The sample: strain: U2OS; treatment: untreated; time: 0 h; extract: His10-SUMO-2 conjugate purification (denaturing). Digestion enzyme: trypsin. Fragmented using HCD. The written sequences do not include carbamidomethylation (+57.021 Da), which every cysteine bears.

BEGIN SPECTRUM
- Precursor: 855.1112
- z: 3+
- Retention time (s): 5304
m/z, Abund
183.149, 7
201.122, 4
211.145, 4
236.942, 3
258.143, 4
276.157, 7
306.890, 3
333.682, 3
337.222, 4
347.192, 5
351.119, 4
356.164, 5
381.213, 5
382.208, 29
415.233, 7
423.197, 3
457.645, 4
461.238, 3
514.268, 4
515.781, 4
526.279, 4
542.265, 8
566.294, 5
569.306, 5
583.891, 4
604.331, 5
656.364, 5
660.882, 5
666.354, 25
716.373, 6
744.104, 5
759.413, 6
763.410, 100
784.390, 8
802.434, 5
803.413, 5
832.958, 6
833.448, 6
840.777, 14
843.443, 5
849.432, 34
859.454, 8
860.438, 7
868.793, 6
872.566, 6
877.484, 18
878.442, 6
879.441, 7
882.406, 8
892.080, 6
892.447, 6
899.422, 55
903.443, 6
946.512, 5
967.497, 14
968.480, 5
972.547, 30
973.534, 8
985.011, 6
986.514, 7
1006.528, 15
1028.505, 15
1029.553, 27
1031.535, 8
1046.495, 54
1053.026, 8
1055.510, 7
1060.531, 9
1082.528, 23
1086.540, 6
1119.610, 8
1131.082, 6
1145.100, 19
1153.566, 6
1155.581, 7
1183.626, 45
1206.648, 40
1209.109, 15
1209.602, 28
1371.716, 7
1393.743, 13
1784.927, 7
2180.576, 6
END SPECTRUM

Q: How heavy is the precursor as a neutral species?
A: A neutral mass of 2562.312 Da follows from (m/z − 1.00728) × 3.

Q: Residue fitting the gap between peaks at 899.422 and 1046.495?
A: The step is 147.073; phenylalanine (F) has residue mass 147.068 and matches it.

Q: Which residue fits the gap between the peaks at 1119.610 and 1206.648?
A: The gap equals 87.038 and corresponds to serine (S), which has a residue mass of 87.032.

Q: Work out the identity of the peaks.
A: 276.16 = y2 +EK, 347.19 = y3 +A, 877.48 = y7, 1006.53 = y8 +E, 1119.61 = y9 +L, 1206.65 = y10 +S, 759.41 = y13(2+) +PTI, 832.96 = y14(2+) +F, 802.43 = y20(3+), 542.27 = b4, 784.39 = b6 +LE, 899.42 = b7 +D, 1046.50 = b8 +F, 1209.11 = b20(2+), 258.14 = y2-H2O, 882.41 = b7-NH3, 986.51 = b16-H2O(2+), 849.43 = precursor-NH3(3+), 1209.60 = b20(2+) M+1

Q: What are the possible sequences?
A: (+43.01)-DRQVLEDFPTISLEFRNLAEK, 0.99